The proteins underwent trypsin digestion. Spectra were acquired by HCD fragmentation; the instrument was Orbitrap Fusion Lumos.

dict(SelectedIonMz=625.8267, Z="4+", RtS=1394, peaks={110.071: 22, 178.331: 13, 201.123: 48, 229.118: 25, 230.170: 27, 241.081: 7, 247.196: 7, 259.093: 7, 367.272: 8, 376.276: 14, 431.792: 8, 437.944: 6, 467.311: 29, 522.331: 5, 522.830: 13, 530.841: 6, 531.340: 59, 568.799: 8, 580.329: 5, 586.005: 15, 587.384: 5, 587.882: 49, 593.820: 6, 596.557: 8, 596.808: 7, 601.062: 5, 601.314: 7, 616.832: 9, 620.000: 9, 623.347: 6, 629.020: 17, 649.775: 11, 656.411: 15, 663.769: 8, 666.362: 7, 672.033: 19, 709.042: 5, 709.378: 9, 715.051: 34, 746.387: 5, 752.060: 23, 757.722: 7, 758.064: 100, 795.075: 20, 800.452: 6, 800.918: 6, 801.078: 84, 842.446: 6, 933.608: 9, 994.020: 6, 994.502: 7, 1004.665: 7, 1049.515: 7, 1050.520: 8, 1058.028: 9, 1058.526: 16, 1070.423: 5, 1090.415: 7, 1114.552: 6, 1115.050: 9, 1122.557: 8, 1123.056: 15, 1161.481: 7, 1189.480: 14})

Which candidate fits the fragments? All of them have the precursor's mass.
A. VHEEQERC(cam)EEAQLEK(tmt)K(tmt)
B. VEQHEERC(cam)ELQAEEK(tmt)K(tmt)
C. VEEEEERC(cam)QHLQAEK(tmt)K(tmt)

Candidate C.

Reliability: 99%
Identified fragments:
110.071,H immonium
201.123,a2
229.118,b2
230.170,intact tag
241.081,internal-EE-H2O
259.093,internal-EE
367.272,y2^2+
376.276,y1
431.792,y3^2+
437.944,y7^3+
467.311,y4^2+
522.331,y5-H2O^2+
522.830,y5-NH3^2+
531.340,y5^2+
568.799,y14^4+
586.005,y10^3+
587.882,y6^2+
601.062,y15^4+
601.314,y15^4+ M+1
629.020,y11^3+
656.411,y7^2+
663.769,b10^2+
672.033,y12^3+
715.051,y13^3+
758.064,y14^3+
800.452,y9^2+
801.078,y15^3+
933.608,y4
1161.481,a9
1189.480,b9